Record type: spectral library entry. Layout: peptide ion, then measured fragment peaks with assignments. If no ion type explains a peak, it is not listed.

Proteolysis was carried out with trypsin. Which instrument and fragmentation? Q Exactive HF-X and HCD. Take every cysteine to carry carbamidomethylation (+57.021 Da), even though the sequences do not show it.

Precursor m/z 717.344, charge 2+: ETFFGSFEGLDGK
120.083 100 Imm-F
129.104 9 y1-H2O
147.115 10 y1
203.105 11 a2
204.137 11 y2
213.090 28 b2-H2O
231.100 12 b2
267.153 16 int(FF-CO)
295.148 6 int(FF)
319.165 14 y3
360.160 24 b3-H2O
378.171 8 b3
489.274 18 y5
618.316 10 y6
765.389 12 y7
852.422 14 y8
891.433 5 y9-H2O
909.444 62 y9
1056.514 29 y10
1203.582 10 y11
Conf.: confident, 99%

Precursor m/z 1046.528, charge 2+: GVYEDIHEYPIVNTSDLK
110.073 11 Imm-H
129.104 31 a2
130.088 14 y1-NH3
136.078 38 Imm-Y
147.115 32 y1
260.201 69 y2
267.112 12 int(HE)
293.117 14 int(YE)
320.165 18 b3
375.229 15 y3
408.146 35 int(YED)
462.263 20 y4
563.312 20 y5
564.236 30 b5
677.349 53 y6
708.369 27 y12++
764.912 14 y13++
765.414 15 y13++ iso1
776.426 27 y7
786.388 16 a7
814.384 44 b7
822.429 10 y14++
943.428 66 b8
968.487 16 y16++
986.566 100 y9
1037.528 15 prec-H2O++
1038.026 23 prec-NH3++
1078.495 11 a9
1106.494 74 b9
1149.631 68 y10
1278.676 41 y11
1316.633 18 b11
1415.727 72 y12
1832.873 10 b16
Conf.: confident, 99%

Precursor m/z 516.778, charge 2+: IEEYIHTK
102.057 9 Imm-E
110.073 19 Imm-H
129.104 28 y1-H2O
130.088 16 y1-NH3
147.115 34 y1
215.142 100 a2
239.118 13 int(HT)
243.137 68 b2
248.164 15 y2
367.215 15 y3-H2O
372.181 11 b3
385.225 39 y3
386.710 9 y6-H2O++
451.232 12 y7-H2O++
498.315 13 y4
543.263 10 int(EYIH)
661.376 25 y5
772.411 26 y6-H2O
790.421 80 y6
901.454 19 y7-H2O
919.464 71 y7
Conf.: confident, 99%

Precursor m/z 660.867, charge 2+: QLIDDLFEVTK
120.083 41 Imm-F
129.104 100 y1-H2O
130.088 36 y1-NH3
147.115 79 y1
214.158 85 a2
224.142 38 b2-H2O
242.154 48 b2
248.164 43 y2
347.233 37 y3
623.346 44 y5
651.859 96 prec-H2O++
851.464 36 y7
966.491 93 y8
1079.575 69 y9
Conf.: confident, 99%

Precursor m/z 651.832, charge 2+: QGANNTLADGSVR
175.122 14 y1
186.090 16 b2
239.117 9 b3-H2O
240.101 10 b3-NH3
257.129 12 b3
353.162 7 b4-H2O
354.143 7 b4-NH3
418.247 37 y4
468.189 8 b5-NH3
533.276 26 y5
569.239 15 b6-NH3
604.314 62 y6
642.828 100 prec-H2O++
717.399 40 y7
818.449 25 y8
867.404 6 b9-H2O
932.494 15 y9
1046.539 15 y10
1117.567 7 y11
Conf.: confident, 99%